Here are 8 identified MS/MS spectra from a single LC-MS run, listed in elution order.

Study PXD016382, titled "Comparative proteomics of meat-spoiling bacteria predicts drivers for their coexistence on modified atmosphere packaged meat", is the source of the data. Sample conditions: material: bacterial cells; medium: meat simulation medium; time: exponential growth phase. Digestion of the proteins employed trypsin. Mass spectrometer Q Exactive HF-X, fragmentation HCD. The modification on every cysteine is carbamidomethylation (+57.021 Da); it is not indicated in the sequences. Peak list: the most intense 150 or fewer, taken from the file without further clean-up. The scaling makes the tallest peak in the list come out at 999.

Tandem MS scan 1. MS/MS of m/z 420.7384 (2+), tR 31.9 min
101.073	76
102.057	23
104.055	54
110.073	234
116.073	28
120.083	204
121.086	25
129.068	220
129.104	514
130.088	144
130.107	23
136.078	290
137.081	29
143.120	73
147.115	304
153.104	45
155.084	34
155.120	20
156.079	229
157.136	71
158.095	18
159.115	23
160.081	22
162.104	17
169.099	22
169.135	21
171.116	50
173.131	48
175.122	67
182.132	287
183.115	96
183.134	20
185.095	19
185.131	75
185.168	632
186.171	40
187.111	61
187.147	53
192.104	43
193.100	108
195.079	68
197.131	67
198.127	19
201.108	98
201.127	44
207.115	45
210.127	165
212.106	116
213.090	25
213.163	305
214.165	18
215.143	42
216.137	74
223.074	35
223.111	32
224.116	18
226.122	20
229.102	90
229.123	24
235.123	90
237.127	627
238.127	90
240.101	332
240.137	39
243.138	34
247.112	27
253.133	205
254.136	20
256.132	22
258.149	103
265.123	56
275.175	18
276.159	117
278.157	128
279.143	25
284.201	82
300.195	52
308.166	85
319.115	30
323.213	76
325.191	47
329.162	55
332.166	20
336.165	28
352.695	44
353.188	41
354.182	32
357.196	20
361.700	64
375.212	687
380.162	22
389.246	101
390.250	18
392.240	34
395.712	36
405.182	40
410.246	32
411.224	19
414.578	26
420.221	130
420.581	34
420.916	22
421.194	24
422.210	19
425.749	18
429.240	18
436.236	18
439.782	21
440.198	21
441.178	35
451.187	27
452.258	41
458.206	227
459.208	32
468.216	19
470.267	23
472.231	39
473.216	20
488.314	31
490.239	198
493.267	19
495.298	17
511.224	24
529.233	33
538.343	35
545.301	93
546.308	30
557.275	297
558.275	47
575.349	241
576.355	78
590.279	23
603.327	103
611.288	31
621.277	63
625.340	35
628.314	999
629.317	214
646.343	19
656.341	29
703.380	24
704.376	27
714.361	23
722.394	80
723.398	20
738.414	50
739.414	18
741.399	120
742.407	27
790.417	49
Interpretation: TYSVIEK selected as M+1
Match probability: 95%
Close rivals: none
Formula: C38H62N8O13
Residues whose order the peaks leave open: none
Annotation: 102.057 [Imm-E]; 129.104 [y1-H2O]; 130.088 [y1-NH3]; 130.107 [y1-H2O 13C]; 136.078 [Imm-Y]; 137.081 [Imm-Y 13C]; 147.115 [y1]; 237.127 [a2]; 247.112 [b2-H2O]; 258.149 [y2-H2O]; 265.123 [b2]; 276.159 [y2]; 389.246 [y3]; 390.250 [y3 13C]; 488.314 [y4]; 575.349 [y5]; 576.355 [y5 13C]; 738.414 [y6]; 739.414 [y6 13C]

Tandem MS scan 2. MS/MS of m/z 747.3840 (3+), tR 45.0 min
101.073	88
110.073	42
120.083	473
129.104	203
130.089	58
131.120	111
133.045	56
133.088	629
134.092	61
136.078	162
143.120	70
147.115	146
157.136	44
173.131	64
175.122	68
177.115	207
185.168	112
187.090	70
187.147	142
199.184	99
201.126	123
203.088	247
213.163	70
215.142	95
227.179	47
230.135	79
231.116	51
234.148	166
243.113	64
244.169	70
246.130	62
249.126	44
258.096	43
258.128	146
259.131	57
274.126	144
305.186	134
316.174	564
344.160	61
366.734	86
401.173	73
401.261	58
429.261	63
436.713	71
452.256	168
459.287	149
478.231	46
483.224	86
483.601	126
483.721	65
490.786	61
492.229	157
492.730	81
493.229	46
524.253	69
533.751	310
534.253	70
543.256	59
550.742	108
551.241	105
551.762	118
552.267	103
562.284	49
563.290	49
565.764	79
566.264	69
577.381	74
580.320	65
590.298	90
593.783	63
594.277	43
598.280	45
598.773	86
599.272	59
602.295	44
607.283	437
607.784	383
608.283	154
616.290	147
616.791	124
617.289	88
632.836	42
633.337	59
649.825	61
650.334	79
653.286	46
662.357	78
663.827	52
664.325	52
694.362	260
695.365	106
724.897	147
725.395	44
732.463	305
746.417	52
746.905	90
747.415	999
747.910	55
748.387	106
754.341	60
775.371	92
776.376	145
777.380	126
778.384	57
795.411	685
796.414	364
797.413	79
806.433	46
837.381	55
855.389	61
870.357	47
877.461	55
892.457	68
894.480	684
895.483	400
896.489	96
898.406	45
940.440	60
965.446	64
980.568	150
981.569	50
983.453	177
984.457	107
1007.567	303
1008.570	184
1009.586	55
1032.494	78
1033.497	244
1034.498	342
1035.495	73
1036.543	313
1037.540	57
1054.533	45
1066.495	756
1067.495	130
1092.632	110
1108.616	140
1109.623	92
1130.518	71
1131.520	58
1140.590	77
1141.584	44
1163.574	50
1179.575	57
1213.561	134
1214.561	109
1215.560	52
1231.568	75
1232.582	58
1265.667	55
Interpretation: LCNQHTTQFTIVTNQFASK selected as M+2
Match probability: 99%
Close rivals: none
Formula: C97H152N28O31S
Residues whose order the peaks leave open: L1-C2, N3-H5
Annotation: 101.073 [Imm-Q]; 110.073 [Imm-H]; 120.083 [Imm-F]; 129.104 [y1-H2O]; 130.089 [y1-NH3]; 133.045 [Imm-C(cam)]; 147.115 [y1]; 234.148 [y2]; 246.130 [a2]; 274.126 [b2]; 305.186 [y3]; 344.160 [internal-TNQ]; 452.256 [y4]; 483.224 [b8-H2O++]; 483.721 [b8-H2O++ 13C]; 492.229 [b8++]; 492.730 [b8++ 13C]; 493.229 [b8++ 13C2]; 563.290 [y5-NH3]; 565.764 [b9++]; 566.264 [b9++ 13C]; 580.320 [y5]; 607.283 [b10-H2O++]; 607.784 [b10-H2O++ 13C]; 608.283 [b10-H2O++ 13C2]; 616.290 [b10++]; 616.791 [b10++ 13C]; 617.289 [b10++ 13C2]; 653.286 [b5]; 663.827 [b11-H2O++]; 664.325 [b11-NH3++]; 694.362 [y6]; 695.365 [y6 13C]; 754.341 [b6]; 795.411 [y7]; 796.414 [y7 13C]; 797.413 [y7 13C2]; 837.381 [b7-H2O]; 855.389 [b7]; 877.461 [y8-NH3]; 894.480 [y8]; 895.483 [y8 13C]; 896.489 [y8 13C2]; 965.446 [b8-H2O]; 983.453 [b8]; 984.457 [b8 13C]; 1007.567 [y9]; 1008.570 [y9 13C]; 1108.616 [y10]; 1109.623 [y10 13C]; 1130.518 [b9]; 1131.520 [b9 13C]; 1213.561 [b10-H2O]; 1214.561 [b10-H2O 13C]; 1215.560 [b10-H2O 13C2]; 1231.568 [b10]; 1232.582 [b10 13C]

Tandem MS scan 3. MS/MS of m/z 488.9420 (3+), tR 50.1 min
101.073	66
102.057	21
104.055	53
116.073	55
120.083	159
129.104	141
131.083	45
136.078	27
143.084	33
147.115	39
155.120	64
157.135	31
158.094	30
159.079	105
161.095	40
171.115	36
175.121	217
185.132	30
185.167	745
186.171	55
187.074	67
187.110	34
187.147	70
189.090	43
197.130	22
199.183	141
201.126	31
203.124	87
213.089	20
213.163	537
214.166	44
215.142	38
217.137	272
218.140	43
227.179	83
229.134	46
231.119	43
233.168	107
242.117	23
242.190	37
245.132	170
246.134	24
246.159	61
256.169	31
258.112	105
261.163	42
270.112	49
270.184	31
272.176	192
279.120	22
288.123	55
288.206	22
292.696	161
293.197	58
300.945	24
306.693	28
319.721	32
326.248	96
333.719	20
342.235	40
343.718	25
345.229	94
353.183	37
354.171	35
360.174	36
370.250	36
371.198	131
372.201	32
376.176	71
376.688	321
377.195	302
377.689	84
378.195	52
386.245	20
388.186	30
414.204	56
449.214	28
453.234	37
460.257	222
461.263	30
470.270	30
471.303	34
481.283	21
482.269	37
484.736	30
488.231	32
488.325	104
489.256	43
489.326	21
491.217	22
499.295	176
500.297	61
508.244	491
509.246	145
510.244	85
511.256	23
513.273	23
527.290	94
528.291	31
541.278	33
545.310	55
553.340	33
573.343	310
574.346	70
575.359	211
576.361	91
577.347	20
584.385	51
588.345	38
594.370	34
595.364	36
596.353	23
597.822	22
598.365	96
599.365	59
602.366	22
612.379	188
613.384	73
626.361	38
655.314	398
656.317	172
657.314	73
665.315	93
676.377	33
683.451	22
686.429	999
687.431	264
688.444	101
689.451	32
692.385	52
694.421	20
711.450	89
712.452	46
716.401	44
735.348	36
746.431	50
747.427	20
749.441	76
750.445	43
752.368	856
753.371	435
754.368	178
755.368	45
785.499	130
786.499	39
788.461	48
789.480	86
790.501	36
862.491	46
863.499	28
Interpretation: IKQEIVPFMMAR selected as M+2
Match probability: 99%
Close rivals: none
Formula: C66H111N17O16S2
Residues whose order the peaks leave open: I1-K2
Annotation: 101.073 [Imm-Q]; 102.057 [Imm-E]; 104.055 [Imm-M]; 120.083 [Imm-F]; 158.094 [y1-NH3]; 175.121 [y1]; 229.134 [y2-NH3]; 242.190 [b2]; 246.159 [y2]; 306.693 [b5++]; 360.174 [y3-NH3]; 370.250 [b3]; 371.198 [internal-QEI]; 372.201 [internal-QEI 13C]; 376.176 [internal-PFM]; 376.688 [y6++]; 470.270 [internal-QEIV]; 481.283 [b4-H2O]; 482.269 [parent-H2O+++]; 491.217 [y4-NH3]; 499.295 [b4]; 500.297 [b4 13C]; 508.244 [y4]; 509.246 [y4 13C]; 584.385 [a5]; 594.370 [b5-H2O]; 612.379 [b5]; 613.384 [b5 13C]; 655.314 [y5]; 656.317 [y5 13C]; 683.451 [a6]; 694.421 [b6-NH3]; 711.450 [b6]; 712.452 [b6 13C]; 735.348 [y6-NH3]; 752.368 [y6]; 753.371 [y6 13C]; 754.368 [y6 13C2]; 755.368 [y6 13C3]; 790.501 [b7-H2O]

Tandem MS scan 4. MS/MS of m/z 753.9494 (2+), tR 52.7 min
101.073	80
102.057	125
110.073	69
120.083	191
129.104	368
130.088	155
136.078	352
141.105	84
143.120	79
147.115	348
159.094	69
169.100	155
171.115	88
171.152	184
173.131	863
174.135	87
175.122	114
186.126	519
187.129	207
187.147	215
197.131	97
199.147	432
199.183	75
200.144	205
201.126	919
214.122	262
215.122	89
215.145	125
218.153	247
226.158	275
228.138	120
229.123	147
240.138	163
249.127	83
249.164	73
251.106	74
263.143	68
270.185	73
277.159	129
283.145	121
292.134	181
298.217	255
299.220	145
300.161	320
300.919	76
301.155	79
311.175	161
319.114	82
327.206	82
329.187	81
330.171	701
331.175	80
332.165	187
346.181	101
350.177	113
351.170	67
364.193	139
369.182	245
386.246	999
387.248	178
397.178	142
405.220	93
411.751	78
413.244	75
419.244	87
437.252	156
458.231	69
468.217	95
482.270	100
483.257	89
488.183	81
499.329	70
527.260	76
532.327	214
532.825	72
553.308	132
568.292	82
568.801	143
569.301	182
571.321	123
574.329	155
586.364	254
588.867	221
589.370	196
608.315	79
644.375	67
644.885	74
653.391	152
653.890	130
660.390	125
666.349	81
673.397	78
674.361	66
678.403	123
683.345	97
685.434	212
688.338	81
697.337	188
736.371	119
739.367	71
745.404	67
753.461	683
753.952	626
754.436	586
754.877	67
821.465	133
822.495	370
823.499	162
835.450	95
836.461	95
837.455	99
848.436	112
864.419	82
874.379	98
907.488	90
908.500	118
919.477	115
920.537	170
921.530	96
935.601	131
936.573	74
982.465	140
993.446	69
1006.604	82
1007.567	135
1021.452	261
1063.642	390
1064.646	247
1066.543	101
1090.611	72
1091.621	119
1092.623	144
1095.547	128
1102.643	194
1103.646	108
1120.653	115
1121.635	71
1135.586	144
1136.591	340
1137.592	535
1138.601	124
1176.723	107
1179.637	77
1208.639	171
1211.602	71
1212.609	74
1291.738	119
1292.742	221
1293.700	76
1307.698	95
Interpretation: SLEIGALHVSIPAAK selected as M+1
Match probability: 99%
Close rivals: none
Formula: C68H116N18O20
Residues whose order the peaks leave open: S1-L2, G5-A6, P12-A13
Annotation: 102.057 [Imm-E]; 110.073 [Imm-H]; 129.104 [y1-H2O]; 130.088 [y1-NH3]; 147.115 [y1]; 173.131 [a2]; 174.135 [a2 13C]; 200.144 [y2-H2O]; 201.126 [b2]; 218.153 [y2]; 240.138 [internal-PAA]; 300.161 [internal-EIG]; 330.171 [b3]; 331.175 [b3 13C]; 386.246 [y4]; 387.248 [y4 13C]; 411.751 [y8++]; 413.244 [internal-LEIG]; 482.270 [b5-H2O]; 499.329 [y5]; 532.327 [y11++]; 532.825 [y11++ 13C]; 553.308 [b6-H2O]; 571.321 [b6]; 586.364 [y6]; 588.867 [y12++]; 589.370 [y12++ 13C]; 653.391 [y13++]; 653.890 [y13++ 13C]; 685.434 [y7]; 821.465 [b8]; 822.495 [y8]; 823.499 [y8 13C]; 920.537 [b9]; 1007.567 [b10]; 1063.642 [y11]; 1064.646 [y11 13C]; 1102.643 [b11-H2O]; 1103.646 [b11-H2O 13C]; 1120.653 [b11]; 1176.723 [y12]

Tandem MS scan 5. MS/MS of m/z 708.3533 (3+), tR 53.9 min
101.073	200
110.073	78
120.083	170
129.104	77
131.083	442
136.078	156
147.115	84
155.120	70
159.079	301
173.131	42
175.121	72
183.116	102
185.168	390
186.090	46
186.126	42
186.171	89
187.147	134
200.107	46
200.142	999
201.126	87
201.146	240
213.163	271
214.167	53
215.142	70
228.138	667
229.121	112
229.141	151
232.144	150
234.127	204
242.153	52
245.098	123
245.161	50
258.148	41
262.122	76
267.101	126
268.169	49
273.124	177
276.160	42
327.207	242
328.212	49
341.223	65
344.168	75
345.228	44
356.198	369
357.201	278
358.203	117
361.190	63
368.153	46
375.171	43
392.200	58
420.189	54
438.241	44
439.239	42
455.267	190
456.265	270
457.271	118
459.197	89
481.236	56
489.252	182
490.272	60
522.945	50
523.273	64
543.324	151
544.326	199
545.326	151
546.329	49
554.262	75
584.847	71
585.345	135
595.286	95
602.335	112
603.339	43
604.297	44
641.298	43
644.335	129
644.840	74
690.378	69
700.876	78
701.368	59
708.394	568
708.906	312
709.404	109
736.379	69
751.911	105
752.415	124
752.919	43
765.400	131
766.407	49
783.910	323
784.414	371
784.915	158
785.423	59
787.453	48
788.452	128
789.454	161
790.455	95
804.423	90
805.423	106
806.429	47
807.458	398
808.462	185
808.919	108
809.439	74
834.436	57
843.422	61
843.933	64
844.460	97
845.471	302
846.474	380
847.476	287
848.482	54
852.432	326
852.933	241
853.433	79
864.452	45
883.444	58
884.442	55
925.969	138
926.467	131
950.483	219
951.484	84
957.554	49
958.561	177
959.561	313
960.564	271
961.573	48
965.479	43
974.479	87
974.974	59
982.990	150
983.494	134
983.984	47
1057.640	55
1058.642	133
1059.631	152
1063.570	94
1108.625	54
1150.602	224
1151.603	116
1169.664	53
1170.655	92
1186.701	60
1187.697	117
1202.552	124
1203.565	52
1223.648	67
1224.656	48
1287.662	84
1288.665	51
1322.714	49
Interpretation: SANFSTDLHSLGQYIQEGR
Match probability: 99%
Close rivals: none
Formula: C91H139N27O32
Residues whose order the peaks leave open: S1-A2, T6-D7, G12-Q13
Annotation: 101.073 [Imm-Q]; 110.073 [Imm-H]; 120.083 [Imm-F]; 131.083 [a2]; 136.078 [Imm-Y]; 159.079 [b2]; 175.121 [y1]; 232.144 [y2]; 258.148 [internal-SLG]; 273.124 [b3]; 361.190 [y3]; 392.200 [a4]; 420.189 [b4]; 489.252 [y4]; 602.335 [y5]; 603.339 [y5 13C]; 644.335 [y11++]; 644.840 [y11++ 13C]; 700.876 [y12++]; 765.400 [y6]; 766.407 [y6 13C]; 808.919 [y14++]; 843.422 [y15-H2O++]; 852.432 [y15++]; 852.933 [y15++ 13C]; 853.433 [y15++ 13C2]; 925.969 [y16++]; 926.467 [y16++ 13C]; 950.483 [y8]; 951.484 [y8 13C]; 974.479 [y17-NH3++]; 974.974 [y17-NH3++ 13C]; 982.990 [y17++]; 983.494 [y17++ 13C]; 1063.570 [y9]; 1150.602 [y10]; 1151.603 [y10 13C]; 1287.662 [y11]; 1288.665 [y11 13C]

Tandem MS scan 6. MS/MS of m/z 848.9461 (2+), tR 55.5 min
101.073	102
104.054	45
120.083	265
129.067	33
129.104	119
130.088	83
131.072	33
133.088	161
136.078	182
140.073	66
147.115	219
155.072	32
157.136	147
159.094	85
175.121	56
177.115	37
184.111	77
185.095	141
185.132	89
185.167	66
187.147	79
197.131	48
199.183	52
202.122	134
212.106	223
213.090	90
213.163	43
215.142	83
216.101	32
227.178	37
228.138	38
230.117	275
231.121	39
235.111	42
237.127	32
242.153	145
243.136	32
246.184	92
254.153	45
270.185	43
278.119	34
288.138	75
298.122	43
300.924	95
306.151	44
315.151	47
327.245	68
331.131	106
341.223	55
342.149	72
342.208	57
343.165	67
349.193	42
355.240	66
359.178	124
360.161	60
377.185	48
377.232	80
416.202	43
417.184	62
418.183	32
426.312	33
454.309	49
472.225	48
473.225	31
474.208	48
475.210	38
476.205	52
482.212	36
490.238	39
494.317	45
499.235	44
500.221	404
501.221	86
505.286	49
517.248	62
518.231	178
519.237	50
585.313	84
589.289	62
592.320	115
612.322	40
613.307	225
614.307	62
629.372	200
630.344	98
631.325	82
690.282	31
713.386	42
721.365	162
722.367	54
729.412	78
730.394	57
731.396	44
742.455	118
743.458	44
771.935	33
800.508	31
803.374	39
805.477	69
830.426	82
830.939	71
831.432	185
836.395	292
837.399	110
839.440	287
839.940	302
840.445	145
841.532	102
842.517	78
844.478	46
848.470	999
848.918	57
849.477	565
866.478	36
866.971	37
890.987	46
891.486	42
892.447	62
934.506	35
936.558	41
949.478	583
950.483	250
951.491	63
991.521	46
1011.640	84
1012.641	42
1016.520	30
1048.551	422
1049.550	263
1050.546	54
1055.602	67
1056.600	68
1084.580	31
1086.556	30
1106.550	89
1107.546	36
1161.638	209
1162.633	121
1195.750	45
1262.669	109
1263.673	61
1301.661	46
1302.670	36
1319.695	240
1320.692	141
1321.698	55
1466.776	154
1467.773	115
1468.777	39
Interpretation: QTFGTLVLDESQMVK selected as M+1
Match probability: 99%
Close rivals: none
Formula: C74H122N18O25S
Residues whose order the peaks leave open: Q1-T2, G4-T5, Q12-M13
Annotation: 101.073 [a1]; 104.054 [Imm-M]; 120.083 [Imm-F]; 129.104 [y1-H2O]; 130.088 [y1-NH3]; 147.115 [y1]; 185.167 [internal-LV-CO]; 187.147 [internal-TL-CO]; 197.131 [internal-TL-H2O]; 202.122 [a2]; 212.106 [b2-H2O]; 213.090 [b2-NH3]; 213.163 [internal-LV]; 215.142 [internal-TL]; 216.101 [internal-SQ]; 230.117 [b2]; 231.121 [internal-MV]; 246.184 [y2]; 288.138 [internal-TFG-H2O]; 306.151 [internal-TFG]; 349.193 [a3]; 359.178 [b3-H2O]; 360.161 [b3-NH3]; 377.185 [b3]; 416.202 [b4-H2O]; 417.184 [b4-NH3]; 505.286 [y4]; 517.248 [b5-H2O]; 518.231 [b5-NH3]; 519.237 [b5-NH3 13C]; 592.320 [y5]; 721.365 [y6]; 722.367 [y6 13C]; 730.394 [b7-NH3]; 731.396 [b7-NH3 13C]; 836.395 [y7]; 837.399 [y7 13C]; 839.440 [parent-H2O++]; 839.940 [parent-H2O++ 13C]; 840.445 [parent-H2O++ 13C2]; 949.478 [y8]; 950.483 [y8 13C]; 951.491 [y8 13C2]; 1048.551 [y9]; 1049.550 [y9 13C]; 1050.546 [y9 13C2]; 1086.556 [b10-H2O]; 1161.638 [y10]; 1162.633 [y10 13C]; 1301.661 [b12-H2O]; 1302.670 [b12-H2O 13C]; 1319.695 [y12]; 1320.692 [y12 13C]; 1321.698 [y12 13C2]; 1466.776 [y13]; 1467.773 [y13 13C]; 1468.777 [y13 13C2]

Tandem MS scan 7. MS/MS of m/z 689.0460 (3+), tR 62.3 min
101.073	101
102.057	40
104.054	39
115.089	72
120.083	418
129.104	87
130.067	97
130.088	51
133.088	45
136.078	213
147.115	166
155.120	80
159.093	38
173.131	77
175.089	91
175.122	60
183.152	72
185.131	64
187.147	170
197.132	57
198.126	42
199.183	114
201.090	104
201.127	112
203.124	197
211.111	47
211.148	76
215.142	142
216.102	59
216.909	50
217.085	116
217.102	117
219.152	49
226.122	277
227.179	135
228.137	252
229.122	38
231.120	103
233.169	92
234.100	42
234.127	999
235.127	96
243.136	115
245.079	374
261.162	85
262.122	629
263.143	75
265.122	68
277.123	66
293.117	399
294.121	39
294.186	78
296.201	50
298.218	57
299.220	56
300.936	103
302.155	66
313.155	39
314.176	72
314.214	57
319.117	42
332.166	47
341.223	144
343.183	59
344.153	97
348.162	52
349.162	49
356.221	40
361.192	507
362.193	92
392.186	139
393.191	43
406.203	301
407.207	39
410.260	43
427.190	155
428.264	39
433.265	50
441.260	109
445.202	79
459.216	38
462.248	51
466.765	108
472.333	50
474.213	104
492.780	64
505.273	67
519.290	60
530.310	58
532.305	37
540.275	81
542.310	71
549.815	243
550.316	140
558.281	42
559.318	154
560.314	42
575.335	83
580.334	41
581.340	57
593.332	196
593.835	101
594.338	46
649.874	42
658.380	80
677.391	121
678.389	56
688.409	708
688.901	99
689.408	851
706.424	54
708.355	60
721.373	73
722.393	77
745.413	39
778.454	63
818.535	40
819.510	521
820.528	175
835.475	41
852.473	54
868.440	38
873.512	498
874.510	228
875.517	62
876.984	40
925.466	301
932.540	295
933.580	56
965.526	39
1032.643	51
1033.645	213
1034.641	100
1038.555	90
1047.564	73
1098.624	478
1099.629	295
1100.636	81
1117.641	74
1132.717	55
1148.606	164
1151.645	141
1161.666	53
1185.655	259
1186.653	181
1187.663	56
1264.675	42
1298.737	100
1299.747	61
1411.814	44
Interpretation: NFVYELLSPQPVHVFFK selected as M+1
Match probability: 99%
Close rivals: none
Formula: C102H146N22O24
Residues whose order the peaks leave open: N1-F2, Y4-E5, P9-Q10, P11-V12, H13-V14
Annotation: 101.073 [Imm-Q]; 102.057 [Imm-E]; 120.083 [Imm-F]; 129.104 [y1-H2O]; 130.088 [y1-NH3]; 136.078 [Imm-Y]; 147.115 [y1]; 234.127 [a2]; 262.122 [b2]; 294.186 [y2]; 296.201 [internal-LLS-H2O]; 313.155 [internal-SPQ]; 314.214 [internal-LLS]; 343.183 [b3-H2O]; 356.221 [internal-ELL]; 361.192 [b3]; 362.193 [b3 13C]; 392.186 [internal-VYE]; 393.191 [internal-VYE 13C]; 406.203 [internal-YEL]; 407.207 [internal-YEL 13C]; 441.260 [y3]; 462.248 [internal-QPVH]; 492.780 [y8-NH3++]; 505.273 [internal-VYEL]; 519.290 [internal-YELL]; 549.815 [y9++]; 550.316 [y9++ 13C]; 580.334 [internal-PVHVF]; 581.340 [internal-PVHVF 13C]; 593.332 [y10++]; 593.835 [y10++ 13C]; 594.338 [y10++ 13C2]; 649.874 [y11++]; 658.380 [internal-PQPVHV]; 677.391 [y5]; 678.389 [y5 13C]; 706.424 [y12++]; 852.473 [y14++]; 873.512 [y7]; 874.510 [y7 13C]; 875.517 [y7 13C2]; 1098.624 [y9]; 1099.629 [y9 13C]; 1100.636 [y9 13C2]; 1185.655 [y10]; 1186.653 [y10 13C]; 1187.663 [y10 13C2]; 1298.737 [y11]; 1299.747 [y11 13C]

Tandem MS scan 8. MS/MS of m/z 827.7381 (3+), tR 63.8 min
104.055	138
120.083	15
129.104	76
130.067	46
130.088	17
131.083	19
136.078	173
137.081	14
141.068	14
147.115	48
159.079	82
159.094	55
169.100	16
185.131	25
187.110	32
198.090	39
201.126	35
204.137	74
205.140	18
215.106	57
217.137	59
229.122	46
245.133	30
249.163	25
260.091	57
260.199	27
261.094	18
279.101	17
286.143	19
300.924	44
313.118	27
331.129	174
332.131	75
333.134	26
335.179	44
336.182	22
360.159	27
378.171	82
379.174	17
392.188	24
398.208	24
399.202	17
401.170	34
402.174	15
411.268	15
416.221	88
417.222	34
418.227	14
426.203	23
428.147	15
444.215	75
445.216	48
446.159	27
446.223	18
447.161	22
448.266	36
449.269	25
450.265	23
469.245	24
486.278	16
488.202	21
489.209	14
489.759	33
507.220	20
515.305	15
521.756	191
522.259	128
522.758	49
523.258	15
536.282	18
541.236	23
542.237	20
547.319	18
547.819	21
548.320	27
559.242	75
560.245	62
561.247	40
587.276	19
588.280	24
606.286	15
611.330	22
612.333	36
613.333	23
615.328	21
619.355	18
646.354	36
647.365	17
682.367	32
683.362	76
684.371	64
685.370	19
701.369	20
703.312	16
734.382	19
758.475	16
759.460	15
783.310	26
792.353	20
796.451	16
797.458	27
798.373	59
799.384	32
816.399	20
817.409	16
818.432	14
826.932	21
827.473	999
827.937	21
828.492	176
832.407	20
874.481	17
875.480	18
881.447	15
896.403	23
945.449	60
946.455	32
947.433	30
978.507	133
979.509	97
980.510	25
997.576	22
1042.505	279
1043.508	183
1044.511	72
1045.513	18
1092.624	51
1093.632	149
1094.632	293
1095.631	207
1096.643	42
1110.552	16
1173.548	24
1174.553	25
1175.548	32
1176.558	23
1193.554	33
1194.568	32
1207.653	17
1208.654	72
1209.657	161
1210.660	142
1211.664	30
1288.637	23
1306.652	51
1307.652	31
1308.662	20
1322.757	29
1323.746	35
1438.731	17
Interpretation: VDYLDGEKWSLMPFDFM[Oxidation]ELK selected as M+2
Match probability: 99%
Close rivals: none
Formula: C115H167N23O34S2
Residues whose order the peaks leave open: V1-D2, L4-D5, G6-E7, K8-S10, D15-F16, M17-E18
Annotation: 104.055 [Imm-M]; 120.083 [Imm-F]; 129.104 [y1-H2O]; 130.088 [y1-NH3]; 136.078 [Imm-Y]; 137.081 [Imm-Y 13C]; 147.115 [y1]; 159.094 [Imm-W]; 187.110 [a2]; 215.106 [b2]; 260.199 [y2]; 286.143 [internal-LDG]; 360.159 [b3-H2O]; 378.171 [b3]; 379.174 [b3 13C]; 392.188 [internal-DYL]; 489.759 [y8-CH4SO++]; 515.305 [internal-KWSL]; 521.756 [y8++]; 522.259 [y8++ 13C]; 522.758 [y8++ 13C2]; 523.258 [y8++ 13C3]; 536.282 [y4]; 587.276 [y9++]; 588.280 [b10-H2O++]; 606.286 [b5]; 619.355 [y5-CH4SO]; 734.382 [y6-CH4SO]; 783.310 [internal-PFDFM[Oxidation]E]; 792.353 [b7]; 798.373 [y6]; 799.384 [y6 13C]; 832.407 [b14-H2O++]; 881.447 [y7-CH4SO]; 945.449 [y7]; 946.455 [y7 13C]; 978.507 [y8-CH4SO]; 979.509 [y8-CH4SO 13C]; 980.510 [y8-CH4SO 13C2]; 1042.505 [y8]; 1043.508 [y8 13C]; 1044.511 [y8 13C2]; 1045.513 [y8 13C3]; 1173.548 [y9]; 1174.553 [y9 13C]; 1175.548 [b10-H2O]; 1176.558 [b10-H2O 13C]; 1193.554 [b10]; 1288.637 [b11-H2O]; 1306.652 [b11]; 1307.652 [b11 13C]; 1308.662 [b11 13C2]